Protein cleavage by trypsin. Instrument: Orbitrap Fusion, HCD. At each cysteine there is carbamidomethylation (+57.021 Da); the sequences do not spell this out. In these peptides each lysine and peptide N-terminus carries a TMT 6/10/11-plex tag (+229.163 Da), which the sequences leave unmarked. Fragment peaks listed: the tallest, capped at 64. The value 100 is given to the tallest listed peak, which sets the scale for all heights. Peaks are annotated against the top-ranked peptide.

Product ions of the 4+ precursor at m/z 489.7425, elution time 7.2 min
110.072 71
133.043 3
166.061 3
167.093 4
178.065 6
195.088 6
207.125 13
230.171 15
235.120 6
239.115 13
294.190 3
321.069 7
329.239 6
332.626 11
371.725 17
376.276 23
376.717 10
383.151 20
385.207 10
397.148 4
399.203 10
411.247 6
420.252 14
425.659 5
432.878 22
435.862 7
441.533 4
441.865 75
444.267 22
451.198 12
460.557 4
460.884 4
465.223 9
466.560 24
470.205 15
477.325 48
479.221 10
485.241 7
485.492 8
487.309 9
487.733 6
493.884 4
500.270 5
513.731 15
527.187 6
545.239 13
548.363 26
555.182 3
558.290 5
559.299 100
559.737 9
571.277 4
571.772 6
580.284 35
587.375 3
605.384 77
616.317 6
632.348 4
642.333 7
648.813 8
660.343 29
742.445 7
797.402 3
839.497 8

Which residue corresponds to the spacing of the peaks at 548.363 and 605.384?
Measured gap 57.021 versus residue mass 57.021: a match to glycine (G).

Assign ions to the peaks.
376.276: y(1)+ +K; 477.325: y(2)+ +T; 548.363: y(3)+ +A; 605.384: y(4)+ +G; 742.445: y(5)+ +H; 371.725: y(5)++; 839.497: y(6)+ +P; 420.252: y(6)++; 500.270: y(7)++ +C; 580.284: y(8)++ +C; 648.813: y(9)++ +H; 432.878: y(9)+++; 466.560: y(10)+++ +T; 329.239: b(1)+ +V; 444.267: b(2)+ +D; 559.299: b(3)+ +D; 660.343: b(4)+ +T; 797.402: b(5)+ +H; 399.203: b(5)++; 479.221: b(6)++ +C; 451.198: b(9)+++ +CPH; 470.205: b(10)+++ +G; 493.884: b(11)+++ +A; 587.375: y(4)-H2O+; 294.190: y(4)-H2O++; 411.247: y(6)-H2O++; 571.277: y(8)-H2O++; 571.772: y(8)-NH3++; 642.333: b(4)-H2O+; 632.348: a(4)+; 485.241: parent-H2O++++; 485.492: parent-NH3++++; 167.093: internal-HG-CO; 195.088: internal-HG; 207.125: internal-PH-CO; 235.120: internal-PH; 239.115: internal-TH; 321.069: internal-CC; 555.182: internal-HCCP; 110.072: Imm-H; 133.043: Imm-C(cam); 230.171: tag ion

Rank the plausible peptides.
VDDTHCCPHGATK [high]

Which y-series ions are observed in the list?
y1, y2, y3, y4, y5, y6, y7, y8, y9 and y10.

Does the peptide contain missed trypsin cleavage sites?
None.

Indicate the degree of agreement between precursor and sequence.
m/z calculated: 489.7422. Resulting error: +0.7 ppm.